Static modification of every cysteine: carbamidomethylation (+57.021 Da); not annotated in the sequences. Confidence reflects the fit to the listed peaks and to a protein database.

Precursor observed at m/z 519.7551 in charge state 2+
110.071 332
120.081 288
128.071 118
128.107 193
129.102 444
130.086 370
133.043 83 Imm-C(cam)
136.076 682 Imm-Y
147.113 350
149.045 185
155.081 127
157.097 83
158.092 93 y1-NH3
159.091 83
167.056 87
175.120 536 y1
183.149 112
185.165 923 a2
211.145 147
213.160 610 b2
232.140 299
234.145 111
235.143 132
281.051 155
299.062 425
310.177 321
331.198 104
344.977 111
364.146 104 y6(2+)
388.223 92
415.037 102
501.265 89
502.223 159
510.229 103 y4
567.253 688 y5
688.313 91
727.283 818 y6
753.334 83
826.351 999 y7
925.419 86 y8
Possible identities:
1. LVVCGGYDR - 0.99
Modified residues: only the fixed ones
Precursor mass error: -0.7 ppm
Explained intensity: 52%
Backbone bonds with an ion: 6 of 8
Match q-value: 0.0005
Observed mass: 1037.496 Da

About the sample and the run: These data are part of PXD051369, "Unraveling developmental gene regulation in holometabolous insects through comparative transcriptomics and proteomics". Sample from Bombyx mori. The sample: material: whole animal; time: egg, freshly laid (white); stage: egg. Cleaved with trypsin. Precursors were fragmented using HCD; instrument: Orbitrap Exploris 480.